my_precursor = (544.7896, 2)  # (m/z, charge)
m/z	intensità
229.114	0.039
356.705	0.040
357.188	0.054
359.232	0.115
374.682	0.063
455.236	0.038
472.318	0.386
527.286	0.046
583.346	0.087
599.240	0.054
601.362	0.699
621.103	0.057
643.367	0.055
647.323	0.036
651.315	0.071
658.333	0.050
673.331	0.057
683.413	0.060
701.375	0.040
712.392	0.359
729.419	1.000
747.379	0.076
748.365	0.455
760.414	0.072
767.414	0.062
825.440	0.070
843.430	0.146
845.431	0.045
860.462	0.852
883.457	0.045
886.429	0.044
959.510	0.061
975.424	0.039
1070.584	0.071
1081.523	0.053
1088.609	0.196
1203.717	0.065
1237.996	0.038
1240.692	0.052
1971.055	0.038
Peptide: EVMQELRAL
Reliability: 0.99
Alternatives: none
PTMs: none; Monoisotopic mass: 1087.5696 Da; Mass error: -4.5 ppm; Intensity explained: 67%; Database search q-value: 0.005; From protein: Coronin-1B (CORO1B, Q9BR76); Species: Homo sapiens; Measured neutral mass: 1087.565 Da; Residues whose order the peaks leave open: A8-L9
Matched peaks: 229.11: b2, 356.71: y6-NH3 2+, 359.23: y3, 472.32: y4, 527.29: internal QELR, 583.35: y5-H2O, 599.24: b5-H2O, 601.36: y5, 712.39: y6-NH3, 729.42: y6, 843.43: y7-NH3, 860.46: y7, 886.43: b7, 959.51: y8

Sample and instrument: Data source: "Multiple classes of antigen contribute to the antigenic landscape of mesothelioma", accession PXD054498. Species of origin: Homo sapiens. The sample: material: pleural effusion cells; clinical group: epithelioid malignant pleural mesothelioma; extract: HLA class I peptides (W6/32 immunoprecipitation). These are peptides measured without any protease digest. Instrument used: Bruker Daltonics timsTOF series.